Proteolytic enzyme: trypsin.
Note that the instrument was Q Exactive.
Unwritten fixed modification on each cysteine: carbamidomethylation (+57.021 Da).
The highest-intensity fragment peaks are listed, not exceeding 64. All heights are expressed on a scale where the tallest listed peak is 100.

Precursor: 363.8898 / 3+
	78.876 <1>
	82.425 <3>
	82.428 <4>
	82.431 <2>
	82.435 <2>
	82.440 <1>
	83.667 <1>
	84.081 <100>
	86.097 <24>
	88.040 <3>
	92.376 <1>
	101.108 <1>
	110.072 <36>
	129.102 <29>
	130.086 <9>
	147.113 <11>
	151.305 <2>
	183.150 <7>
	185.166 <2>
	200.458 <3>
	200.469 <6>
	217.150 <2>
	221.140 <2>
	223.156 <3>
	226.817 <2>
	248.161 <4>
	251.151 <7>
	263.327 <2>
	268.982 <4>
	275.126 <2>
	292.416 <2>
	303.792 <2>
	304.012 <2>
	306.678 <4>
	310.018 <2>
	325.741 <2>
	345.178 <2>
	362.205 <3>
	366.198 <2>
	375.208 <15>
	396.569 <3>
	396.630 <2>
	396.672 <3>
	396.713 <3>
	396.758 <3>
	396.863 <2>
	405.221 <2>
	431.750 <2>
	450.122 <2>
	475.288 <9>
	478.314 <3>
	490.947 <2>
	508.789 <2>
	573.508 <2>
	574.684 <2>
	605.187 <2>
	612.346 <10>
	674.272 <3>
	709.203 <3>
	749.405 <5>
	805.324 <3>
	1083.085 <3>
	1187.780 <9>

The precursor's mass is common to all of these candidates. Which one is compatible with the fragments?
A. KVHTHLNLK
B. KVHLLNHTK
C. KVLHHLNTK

C, i.e. KVLHHLNTK.

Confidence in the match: 0.99
Annotation: 84.081 [imm. K-NH3]; 86.097 [imm. L/I]; 101.108 [a1]; 110.072 [imm. H]; 129.102 [y1-H2O]; 130.086 [y1-NH3]; 147.113 [y1]; 248.161 [y2]; 306.678 [y5(2+)]; 345.178 [y3-NH3]; 362.205 [y3]; 366.198 [y6-H2O(2+)]; 375.208 [y6(2+)]; 431.750 [y7(2+)]; 475.288 [y4]; 478.314 [b4]; 612.346 [y5]; 749.405 [y6]